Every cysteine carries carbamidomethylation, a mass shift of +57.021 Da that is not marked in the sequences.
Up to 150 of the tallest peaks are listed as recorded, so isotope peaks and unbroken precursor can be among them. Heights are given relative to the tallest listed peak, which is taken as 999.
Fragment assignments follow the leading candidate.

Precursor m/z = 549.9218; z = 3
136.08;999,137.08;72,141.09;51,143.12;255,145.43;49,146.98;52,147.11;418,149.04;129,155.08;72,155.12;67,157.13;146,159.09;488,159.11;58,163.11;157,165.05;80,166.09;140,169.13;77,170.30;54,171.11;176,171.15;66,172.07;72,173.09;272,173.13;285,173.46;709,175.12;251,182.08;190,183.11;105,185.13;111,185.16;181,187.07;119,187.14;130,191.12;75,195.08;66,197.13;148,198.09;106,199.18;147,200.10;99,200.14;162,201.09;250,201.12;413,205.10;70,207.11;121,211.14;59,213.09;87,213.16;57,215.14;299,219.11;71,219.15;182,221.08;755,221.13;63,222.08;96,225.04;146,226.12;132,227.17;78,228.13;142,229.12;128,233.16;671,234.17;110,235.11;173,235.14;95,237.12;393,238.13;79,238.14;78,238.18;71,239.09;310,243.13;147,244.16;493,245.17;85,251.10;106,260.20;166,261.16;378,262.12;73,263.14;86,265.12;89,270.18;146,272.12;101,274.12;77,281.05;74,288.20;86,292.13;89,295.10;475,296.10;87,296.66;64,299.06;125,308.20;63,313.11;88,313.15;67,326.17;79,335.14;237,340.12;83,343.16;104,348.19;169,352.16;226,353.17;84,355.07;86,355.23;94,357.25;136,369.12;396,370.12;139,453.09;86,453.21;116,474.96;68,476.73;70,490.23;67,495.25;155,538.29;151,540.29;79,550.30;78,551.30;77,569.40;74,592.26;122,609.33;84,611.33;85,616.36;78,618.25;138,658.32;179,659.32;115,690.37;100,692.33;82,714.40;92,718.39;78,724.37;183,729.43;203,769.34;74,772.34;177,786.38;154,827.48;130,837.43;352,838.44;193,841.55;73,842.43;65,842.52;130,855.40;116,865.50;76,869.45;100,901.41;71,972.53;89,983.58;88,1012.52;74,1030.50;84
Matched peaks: Y immonium (136.08); y1 (147.11); a2 (173.09); b2 (201.09); y5 (658.32); y3 (348.19); y4 (495.25); y6 (786.38); y3-NH3++ (166.09); b6 (618.25); b5-H2O (453.21); y5 isotope (659.32); b4 (343.16); b3 (272.12); y8 (1030.50); y6-NH3 (769.34); Y immonium isotope (137.08)
Peptide candidates:
1. AEAAQM(+15.99)LMQYFSNK: 95%
Modified residues: oxidation on M6; Calculated mass: 1646.7433 Da; Observed mass: 1646.744 Da; Residues whose order the peaks leave open: A1-E2, Q5-M6, L7-M8, S12-N13

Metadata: Cleaved with trypsin. Tandem mass spectra were obtained on Orbitrap Fusion by means of HCD fragmentation.